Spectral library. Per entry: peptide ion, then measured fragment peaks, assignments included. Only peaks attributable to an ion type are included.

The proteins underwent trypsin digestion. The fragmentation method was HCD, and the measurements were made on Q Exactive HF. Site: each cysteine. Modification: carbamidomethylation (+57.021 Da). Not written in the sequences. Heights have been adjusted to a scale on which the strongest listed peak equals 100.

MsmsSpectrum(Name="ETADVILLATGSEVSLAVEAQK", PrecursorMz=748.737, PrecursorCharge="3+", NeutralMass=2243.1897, msms=[(147.112, 19.9, "y1"), (173.093, 11.7, "internal-TA"), (199.180, 11.9, "internal-IL-CO"), (201.123, 12.7, "internal-SL"), (213.085, 11.5, "b2-H2O"), (227.175, 18.1, "internal-IL"), (229.119, 14.8, "internal-EV"), (258.144, 19.4, "y2-NH3"), (275.172, 13.6, "y2"), (284.124, 11.4, "b3-H2O"), (300.156, 17.1, "internal-AVE"), (346.208, 42.7, "y3"), (399.152, 38.1, "b4-H2O"), (457.241, 16.3, "y4-H2O"), (475.252, 30.4, "y4"), (498.222, 38.3, "b5-H2O"), (516.231, 26.9, "b5"), (574.318, 58.0, "y5"), (611.304, 41.2, "b6-H2O"), (629.317, 26.0, "b6"), (645.356, 88.8, "y6"), (686.368, 12.9, "y14-H2O++"), (724.387, 35.5, "b7-H2O"), (742.402, 19.8, "b7"), (758.439, 30.8, "y7"), (837.473, 17.7, "b8-H2O"), (845.474, 100.0, "y8"), (926.529, 14.3, "b9"), (944.541, 47.8, "y9"), (1073.580, 24.2, "y10"), (1217.642, 15.9, "y12"), (1218.643, 19.5, "y12 iso1"), (1318.682, 15.6, "y13")])
Probability: 99%

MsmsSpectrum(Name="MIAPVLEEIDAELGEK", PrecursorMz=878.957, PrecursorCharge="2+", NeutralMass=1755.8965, msms=[(129.101, 7.4, "y1-H2O"), (169.096, 10.1, "internal-AP"), (169.134, 61.6, "internal-PV-CO"), (197.129, 54.1, "internal-PV"), (215.139, 7.4, "internal-LE-CO"), (217.137, 97.4, "a2"), (243.134, 11.7, "internal-LE"), (245.132, 45.3, "b2"), (268.165, 14.6, "internal-APV"), (310.213, 24.1, "internal-PVL"), (316.169, 27.4, "b3"), (333.178, 27.1, "y3"), (381.252, 7.1, "internal-IAPV"), (439.256, 19.7, "internal-PVLE"), (446.262, 32.5, "y4"), (568.302, 14.0, "internal-PVLEE"), (575.312, 8.6, "y5"), (646.344, 32.3, "y6"), (681.384, 8.5, "internal-PVLEEI"), (721.378, 29.7, "y13++"), (761.370, 31.7, "y7"), (874.449, 34.2, "y8"), (1003.501, 52.7, "y9"), (1114.521, 11.6, "y10-H2O"), (1132.532, 77.2, "y10"), (1245.617, 100.0, "y11"), (1344.691, 21.7, "y12"), (1441.744, 61.0, "y13"), (1512.780, 19.0, "y14")])
Probability: 99%

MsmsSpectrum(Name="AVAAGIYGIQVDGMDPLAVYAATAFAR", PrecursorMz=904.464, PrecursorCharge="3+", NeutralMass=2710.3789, msms=[(136.075, 11.1, "imm(Y)"), (143.118, 7.6, "a2"), (171.113, 12.6, "b2"), (175.118, 8.0, "y1"), (183.149, 16.7, "internal-PL-CO"), (211.145, 14.9, "internal-PL"), (242.150, 15.1, "b3"), (282.180, 17.7, "internal-PLA"), (299.172, 6.3, "internal-GIQ"), (313.187, 9.2, "b4"), (334.177, 7.9, "internal-GIY"), (370.207, 13.7, "b5"), (381.251, 10.1, "internal-PLAV"), (393.224, 9.9, "y3"), (397.210, 6.8, "internal-DPLA"), (419.124, 7.6, "internal-DGMD"), (455.299, 12.8, "a6"), (464.264, 12.6, "y4"), (483.292, 15.0, "b6"), (565.311, 19.8, "y5"), (636.346, 43.3, "y6"), (646.358, 12.0, "b7"), (703.382, 12.7, "b8"), (707.383, 48.7, "y7"), (816.469, 12.9, "b9"), (870.446, 100.0, "y8"), (944.524, 6.7, "b10"), (969.513, 51.1, "y9"), (1040.553, 47.1, "y10"), (1043.593, 8.1, "b11"), (1153.643, 9.0, "y11"), (1250.688, 47.6, "y12"), (1365.713, 10.2, "y13"), (1461.702, 11.6, "b15"), (1668.794, 8.5, "y16")])
Probability: 99%

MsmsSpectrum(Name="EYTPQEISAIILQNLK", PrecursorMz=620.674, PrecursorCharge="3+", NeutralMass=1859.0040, msms=[(129.102, 9.3, "y1-H2O"), (136.075, 12.2, "imm(Y)"), (147.112, 20.9, "y1"), (157.133, 23.8, "internal-AI-CO"), (185.128, 25.6, "internal-AI"), (199.180, 20.8, "internal-II-CO"), (226.119, 30.8, "internal-PQ"), (227.176, 10.7, "internal-II"), (242.150, 13.0, "internal-LQ"), (243.108, 12.2, "internal-QN"), (260.196, 10.0, "y2"), (265.118, 29.5, "a2"), (275.102, 9.2, "b2-H2O"), (327.167, 11.4, "internal-TPQ"), (355.161, 88.8, "internal-PQE"), (356.193, 18.8, "internal-LQN"), (374.239, 32.8, "y3"), (376.152, 23.6, "b3-H2O"), (456.208, 9.7, "internal-TPQE"), (468.247, 20.7, "internal-PQEI"), (469.278, 12.8, "internal-ILQN"), (485.274, 20.3, "y4-NH3"), (502.298, 27.3, "y4"), (615.382, 100.0, "y5"), (728.464, 86.6, "y6"), (730.309, 14.1, "b6-H2O"), (748.317, 19.8, "b6"), (841.550, 26.1, "y7"), (999.622, 23.7, "y9")])
Probability: 99%